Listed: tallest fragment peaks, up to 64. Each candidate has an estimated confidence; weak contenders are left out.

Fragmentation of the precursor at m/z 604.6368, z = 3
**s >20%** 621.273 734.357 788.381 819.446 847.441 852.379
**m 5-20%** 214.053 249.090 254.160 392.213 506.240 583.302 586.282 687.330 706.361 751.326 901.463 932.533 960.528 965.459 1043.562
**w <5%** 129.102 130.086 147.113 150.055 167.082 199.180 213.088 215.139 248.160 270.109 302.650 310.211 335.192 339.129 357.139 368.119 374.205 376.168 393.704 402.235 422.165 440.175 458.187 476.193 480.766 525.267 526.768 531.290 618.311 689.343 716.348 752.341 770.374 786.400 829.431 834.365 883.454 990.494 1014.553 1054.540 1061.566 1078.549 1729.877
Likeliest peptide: RPHDDILITM[Oxidation]PDGSTK
Certainty: 0.99
Alternatives: none
PTMs: oxidation on M10; Formula: C76H126N22O27S; Precursor mass error: +0.1 ppm; Bonds covered: 11 of 15; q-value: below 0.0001
What each peak is:
m/z 147.113: y1
m/z 248.160: y2
m/z 335.192: y3
m/z 392.213: y4
m/z 302.650: y6(2+)
m/z 751.326: y7
m/z 376.168: y7(2+)
m/z 852.379: y8
m/z 965.459: y9
m/z 1078.549: y10
m/z 254.160: b2
m/z 621.273: b5
m/z 734.357: b6
m/z 847.441: b7
m/z 960.528: b8
m/z 480.766: b8(2+)
m/z 1061.566: b9
m/z 531.290: b9(2+)
m/z 129.102: y1-18
m/z 130.086: y1-17
m/z 374.205: y4-18
m/z 586.282: y6-18
m/z 687.330: y7-64
m/z 788.381: y8-64
m/z 834.365: y8-18
m/z 901.463: y9-64
m/z 716.348: b6-18
m/z 829.431: b7-18
m/z 1043.562: b9-18
m/z 706.361: a6
m/z 819.446: a7
m/z 932.533: a8
m/z 583.302: precursor-64(3+)
m/z 213.088: int(PD)
m/z 215.139: int(IT)
m/z 249.090: int(TM[Oxidation])
m/z 270.109: int(PDG)
m/z 357.139: int(PDGS)
m/z 368.119: int(HDD)
m/z 458.187: int(PDGST)

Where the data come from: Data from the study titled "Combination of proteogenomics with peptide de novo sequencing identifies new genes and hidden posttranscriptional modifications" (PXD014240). Species: Sordaria macrospora. Conditions of this sample: strain: R19027 (wild type); genotype: wild type; genome: PRJNA391581; material: mycelium; time: 7 days; medium: BMM liquid medium; method: trypsin digestion, pH 8. Proteolysis: trypsin.